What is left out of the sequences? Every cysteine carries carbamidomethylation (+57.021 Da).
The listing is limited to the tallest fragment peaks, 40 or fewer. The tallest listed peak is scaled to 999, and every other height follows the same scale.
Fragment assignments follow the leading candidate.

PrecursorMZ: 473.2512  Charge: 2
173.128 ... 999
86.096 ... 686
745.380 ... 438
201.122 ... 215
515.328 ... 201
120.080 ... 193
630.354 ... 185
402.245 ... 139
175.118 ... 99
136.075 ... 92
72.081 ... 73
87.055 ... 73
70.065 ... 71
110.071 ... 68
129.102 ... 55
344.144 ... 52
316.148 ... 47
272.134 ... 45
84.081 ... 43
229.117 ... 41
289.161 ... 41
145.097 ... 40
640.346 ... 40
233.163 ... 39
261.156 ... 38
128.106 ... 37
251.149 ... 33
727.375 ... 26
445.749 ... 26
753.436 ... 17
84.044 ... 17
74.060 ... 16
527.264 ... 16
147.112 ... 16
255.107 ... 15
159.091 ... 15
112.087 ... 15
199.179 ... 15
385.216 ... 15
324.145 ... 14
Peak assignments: 175.118 [y1 +R] | 289.161 [y2 +N] | 402.245 [y3 +L] | 515.328 [y4 +L] | 630.354 [y5 +D] | 745.380 [y6 +D] | 201.122 [b2 +SL] | 316.148 [b3 +D] | 272.134 [y2-NH3] | 385.216 [y3-NH3] | 727.375 [y6-H2O] | 173.128 [a2] | 229.117 [internal LD] | 344.144 [internal LDD] | 86.096 [imm(L/I)] | 87.055 [imm(N)] | 112.087 [imm(R-NH3)]
Rank 1: SLDDLLNR - 99%
Mods: none; Molecular formula: C39H68N12O15; Share of listed intensity explained: 77%; Species: Mytilus edulis; Order taken from the database: S1-L2

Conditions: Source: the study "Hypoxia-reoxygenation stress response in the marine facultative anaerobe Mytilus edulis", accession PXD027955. The sample comes from Mytilus edulis. Sample details: material: digestive gland mitochondria; extract: phosphoprotein enrichment; treatment: normoxic control. The protein sample was treated with trypsin for digestion. The mass spectrometer used for acquisition was Q Exactive.